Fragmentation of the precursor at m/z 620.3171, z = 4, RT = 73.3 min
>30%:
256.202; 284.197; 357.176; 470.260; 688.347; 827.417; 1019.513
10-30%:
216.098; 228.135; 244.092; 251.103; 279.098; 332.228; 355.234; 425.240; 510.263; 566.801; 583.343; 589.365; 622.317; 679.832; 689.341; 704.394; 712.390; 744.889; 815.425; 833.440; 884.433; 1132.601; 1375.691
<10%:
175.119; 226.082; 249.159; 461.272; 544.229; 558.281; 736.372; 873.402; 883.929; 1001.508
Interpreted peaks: y3 (332.23) | y4 (461.27) | y5 (589.37) | y6 (704.39) | y7 (833.44) | y8 (1019.51) | y8 2+ (510.26) | y9 (1132.60) | y9 2+ (566.80) | y11 (1375.69) | y11 2+ (688.35) | y12 2+ (744.89) | y14 2+ (883.93) | b2 (284.20) | b3 (355.23) | b4 (470.26) | b5 (583.34) | b6 (712.39) | b7 (827.42) | y7-H2O (815.43) | y8-H2O (1001.51) | y9-NH3 2+ (558.28) | y10-H2O 2+ (622.32) | y11-NH3 2+ (679.83) | y12-NH3 2+ (736.37) | a2 (256.20) | internal NE-CO (216.10) | internal NE-H2O (226.08) | internal LN (228.14) | internal NE (244.09) | internal DY-CO (251.10) | internal DY (279.10) | internal LNE (357.18)
Sequences that fit:
- (+57.02)-ILADLEDYLNELWEDKEGKK [moderate, 75%]
- something else [very low, 25%]

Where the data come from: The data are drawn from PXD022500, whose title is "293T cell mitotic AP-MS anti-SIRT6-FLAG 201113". Origin (species): Homo sapiens. Conditions of this sample: strain: HEK293T; material: cells; treatment: paclitaxel (mitotic arrest); time: mitosis; medium: DMEM with 10% fetal bovine serum; extract: anti-FLAG immunoprecipitation, in-gel digest. Proteins were cut into peptides with trypsin. For these measurements the instrument was Q Exactive HF and fragmentation was done by HCD.